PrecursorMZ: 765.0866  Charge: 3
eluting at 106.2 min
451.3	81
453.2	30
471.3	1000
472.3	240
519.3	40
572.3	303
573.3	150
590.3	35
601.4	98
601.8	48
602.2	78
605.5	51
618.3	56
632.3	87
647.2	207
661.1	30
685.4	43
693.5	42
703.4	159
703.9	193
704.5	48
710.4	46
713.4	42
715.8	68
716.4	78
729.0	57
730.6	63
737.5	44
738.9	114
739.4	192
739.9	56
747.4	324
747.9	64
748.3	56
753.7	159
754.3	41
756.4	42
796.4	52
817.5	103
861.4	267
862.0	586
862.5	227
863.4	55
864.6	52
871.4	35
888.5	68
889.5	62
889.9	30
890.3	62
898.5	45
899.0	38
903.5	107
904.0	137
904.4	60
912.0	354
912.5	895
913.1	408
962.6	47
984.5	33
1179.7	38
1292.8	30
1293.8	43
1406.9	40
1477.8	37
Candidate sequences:
1) [TMTpro]-FLGLQVGC[Carbamidomethyl]ILANMTPAQR (99%)
Chemical formula: C95[13C]7H170N26[15N]2O27S2
Error: -1.2 ppm
Cleavages seen: 9 of 17
Protein match: Protein translocase subunit SecA (secA, A0A291Q9L4)
Species: Streptomyces formicae
Precursor neutral mass: 2292.238 Da
Assignments:
451.3	81 n/a
453.2	30 n/a
471.3	1000 y4
472.3	240 y4 M+1
519.3	40 n/a
572.3	303 y5
573.3	150 y5 M+1
590.3	35 n/a
601.4	98 n/a
601.8	48 n/a
602.2	78 n/a
605.5	51 n/a
618.3	56 n/a
632.3	87 n/a
647.2	207 b9 2+
661.1	30 n/a
685.4	43 y6-H2O
693.5	42 n/a
703.4	159 y6
703.9	193 n/a
704.5	48 n/a
710.4	46 n/a
713.4	42 n/a
715.8	68 y13 2+
716.4	78 n/a
729.0	57 n/a
730.6	63 n/a
737.5	44 n/a
738.9	114 n/a
739.4	192 b11 2+
739.9	56 n/a
747.4	324 n/a
747.9	64 n/a
748.3	56 n/a
753.7	159 n/a
754.3	41 n/a
756.4	42 n/a
796.4	52 n/a
817.5	103 y7
861.4	267 n/a
862.0	586 b13 2+
862.5	227 n/a
863.4	55 n/a
864.6	52 n/a
871.4	35 n/a
888.5	68 y8
889.5	62 n/a
889.9	30 n/a
890.3	62 n/a
898.5	45 n/a
899.0	38 n/a
903.5	107 n/a
904.0	137 n/a
904.4	60 n/a
912.0	354 b14 2+
912.5	895 n/a
913.1	408 n/a
962.6	47 b6
984.5	33 n/a
1179.7	38 b8
1292.8	30 b9
1293.8	43 n/a
1406.9	40 n/a
1477.8	37 n/a

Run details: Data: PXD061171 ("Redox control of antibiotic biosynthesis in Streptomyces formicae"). Organism of origin: Streptomyces formicae. enzyme=trypsin. Which instrument and fragmentation? Orbitrap Eclipse and CID. Low-resolution MS/MS; allow 0.5 m/z on fragment masses.